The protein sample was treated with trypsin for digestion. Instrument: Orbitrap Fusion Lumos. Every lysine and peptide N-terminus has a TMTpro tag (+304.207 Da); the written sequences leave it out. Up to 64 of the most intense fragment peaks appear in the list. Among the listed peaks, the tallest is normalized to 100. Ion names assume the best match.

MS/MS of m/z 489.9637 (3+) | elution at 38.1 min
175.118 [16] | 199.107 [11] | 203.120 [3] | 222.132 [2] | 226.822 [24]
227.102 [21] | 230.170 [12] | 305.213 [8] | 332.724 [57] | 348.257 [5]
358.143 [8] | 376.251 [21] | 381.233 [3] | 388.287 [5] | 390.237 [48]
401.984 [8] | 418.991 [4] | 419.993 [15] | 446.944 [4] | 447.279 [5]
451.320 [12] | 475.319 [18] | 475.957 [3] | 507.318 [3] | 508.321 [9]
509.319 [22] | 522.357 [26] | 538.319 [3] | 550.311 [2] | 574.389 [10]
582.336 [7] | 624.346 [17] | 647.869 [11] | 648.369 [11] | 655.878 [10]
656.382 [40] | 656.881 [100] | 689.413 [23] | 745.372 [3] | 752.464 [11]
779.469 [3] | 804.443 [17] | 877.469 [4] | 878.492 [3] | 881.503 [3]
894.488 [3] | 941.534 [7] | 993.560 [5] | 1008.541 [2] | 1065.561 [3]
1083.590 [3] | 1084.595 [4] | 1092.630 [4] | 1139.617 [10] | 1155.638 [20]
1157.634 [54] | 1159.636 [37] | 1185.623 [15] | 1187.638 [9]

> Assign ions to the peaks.
y1 175.118
whole tag 305.213
y3²⁺ 332.724
a1 348.257
b1 376.251
y4-H2O²⁺ 381.233
y4²⁺ 390.237
b2 475.319
b3 574.389
b4 689.413
y4 779.469
b5 804.443
y5-NH3 877.469
y5 894.488
y6 993.560
y7 1092.630

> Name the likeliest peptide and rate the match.
AVVDDGKR, 99%

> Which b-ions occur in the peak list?
b1, b2, b3, b4 and b5.

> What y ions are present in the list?
y1, y3, y4, y5, y6 and y7.

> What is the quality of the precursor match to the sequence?
We calculate m/z 489.9640, so the error is -0.6 ppm.

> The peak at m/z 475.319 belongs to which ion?
m/z 475.319 is labelled b2, which refers to the first 2 residues (AV), charge 1+.